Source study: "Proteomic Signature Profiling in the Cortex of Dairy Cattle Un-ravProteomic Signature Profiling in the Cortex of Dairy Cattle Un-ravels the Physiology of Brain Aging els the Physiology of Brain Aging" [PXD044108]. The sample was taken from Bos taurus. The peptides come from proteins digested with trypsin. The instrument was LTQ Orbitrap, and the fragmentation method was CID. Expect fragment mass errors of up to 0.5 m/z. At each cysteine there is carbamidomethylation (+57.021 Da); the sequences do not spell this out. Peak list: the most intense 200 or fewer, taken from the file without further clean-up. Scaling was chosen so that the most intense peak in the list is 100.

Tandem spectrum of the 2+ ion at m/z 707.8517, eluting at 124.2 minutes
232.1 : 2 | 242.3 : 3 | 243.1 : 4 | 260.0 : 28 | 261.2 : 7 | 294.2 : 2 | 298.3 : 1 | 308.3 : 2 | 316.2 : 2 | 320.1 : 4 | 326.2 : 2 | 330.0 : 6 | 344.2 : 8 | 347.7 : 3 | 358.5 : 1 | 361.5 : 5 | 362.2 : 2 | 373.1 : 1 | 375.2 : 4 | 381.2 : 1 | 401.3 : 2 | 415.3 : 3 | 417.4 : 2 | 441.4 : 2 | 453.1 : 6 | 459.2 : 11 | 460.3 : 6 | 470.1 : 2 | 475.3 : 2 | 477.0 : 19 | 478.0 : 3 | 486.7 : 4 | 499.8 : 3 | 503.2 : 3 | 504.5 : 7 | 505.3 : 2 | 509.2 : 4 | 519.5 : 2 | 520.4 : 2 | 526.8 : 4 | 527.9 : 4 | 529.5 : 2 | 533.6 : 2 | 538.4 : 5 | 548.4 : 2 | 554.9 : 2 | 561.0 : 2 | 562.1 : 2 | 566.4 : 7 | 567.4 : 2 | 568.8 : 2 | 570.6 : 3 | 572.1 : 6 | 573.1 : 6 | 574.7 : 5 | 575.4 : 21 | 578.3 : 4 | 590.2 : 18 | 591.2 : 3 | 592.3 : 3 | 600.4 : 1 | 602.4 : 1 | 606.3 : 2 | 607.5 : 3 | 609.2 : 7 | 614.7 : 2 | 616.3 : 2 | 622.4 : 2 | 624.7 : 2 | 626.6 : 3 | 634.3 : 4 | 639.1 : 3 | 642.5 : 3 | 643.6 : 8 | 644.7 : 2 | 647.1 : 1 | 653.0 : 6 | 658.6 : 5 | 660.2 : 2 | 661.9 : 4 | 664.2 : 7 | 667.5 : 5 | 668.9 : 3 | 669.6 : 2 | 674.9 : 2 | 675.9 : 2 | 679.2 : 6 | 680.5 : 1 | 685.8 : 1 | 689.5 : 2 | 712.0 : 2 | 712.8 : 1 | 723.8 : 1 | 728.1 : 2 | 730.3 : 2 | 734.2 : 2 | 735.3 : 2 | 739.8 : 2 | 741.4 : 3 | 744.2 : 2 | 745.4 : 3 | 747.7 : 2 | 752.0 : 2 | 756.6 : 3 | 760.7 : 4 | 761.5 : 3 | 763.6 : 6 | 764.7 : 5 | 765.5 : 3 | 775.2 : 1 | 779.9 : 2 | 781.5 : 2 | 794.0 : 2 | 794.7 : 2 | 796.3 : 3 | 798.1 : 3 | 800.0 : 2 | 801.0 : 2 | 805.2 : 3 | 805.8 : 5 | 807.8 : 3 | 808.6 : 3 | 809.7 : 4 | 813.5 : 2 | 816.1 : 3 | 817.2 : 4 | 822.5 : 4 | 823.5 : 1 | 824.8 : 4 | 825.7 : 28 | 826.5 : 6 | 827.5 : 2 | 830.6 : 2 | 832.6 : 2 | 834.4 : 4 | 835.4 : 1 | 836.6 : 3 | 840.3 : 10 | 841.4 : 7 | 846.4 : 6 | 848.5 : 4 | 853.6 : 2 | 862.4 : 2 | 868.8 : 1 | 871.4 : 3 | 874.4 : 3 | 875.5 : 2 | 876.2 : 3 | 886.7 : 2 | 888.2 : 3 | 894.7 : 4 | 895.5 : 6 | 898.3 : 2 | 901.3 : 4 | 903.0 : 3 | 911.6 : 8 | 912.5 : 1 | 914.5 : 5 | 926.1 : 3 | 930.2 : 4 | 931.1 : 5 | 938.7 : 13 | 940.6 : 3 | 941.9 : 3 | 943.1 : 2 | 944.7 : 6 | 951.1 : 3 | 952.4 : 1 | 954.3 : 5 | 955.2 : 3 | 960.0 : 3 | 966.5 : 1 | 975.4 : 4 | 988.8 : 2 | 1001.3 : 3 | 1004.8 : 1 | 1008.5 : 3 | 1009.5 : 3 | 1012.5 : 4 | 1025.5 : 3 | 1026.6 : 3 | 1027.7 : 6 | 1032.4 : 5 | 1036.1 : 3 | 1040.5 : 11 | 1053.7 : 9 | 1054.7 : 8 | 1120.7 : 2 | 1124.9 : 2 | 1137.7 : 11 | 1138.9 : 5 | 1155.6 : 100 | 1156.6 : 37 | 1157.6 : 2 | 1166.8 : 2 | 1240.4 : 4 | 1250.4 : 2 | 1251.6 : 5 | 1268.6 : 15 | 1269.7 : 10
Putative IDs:
  (+42.01)-SMTDLLHAEDIK | 85%
PTMs: acetylation on the N-terminus; Monoisotopic mass: 1413.6810 Da; Share of listed intensity explained: 42%; Protein match: Parvalbumin alpha (PVALB, Q0VCG3); Location: 2-13; Taxon: Bos taurus; Order not shown by the fragments: S1-T3, L6-H7
Ion assignments: y2 (260.0) | y3 (375.2) | y4 (504.5) | y5 (575.4) | y7 (825.7) | y8 (938.7) | y9 (1053.7) | b4 (477.0) | b5 (590.2) | b7 (840.3) | b8 (911.6) | b9 (1040.5) | b10 (1155.6) | b11 (1268.6) | b3-H2O (344.2) | b4-H2O (459.2) | b7-H2O (822.5) | y10-NH3 or b10-H2O (1137.7) | b4 isotope (478.0) | b5 isotope (591.2) | b7-H2O isotope (823.5) | b7 isotope (841.4) | b8 isotope (912.5) | b10 isotope (1156.6) | b11 isotope (1269.7)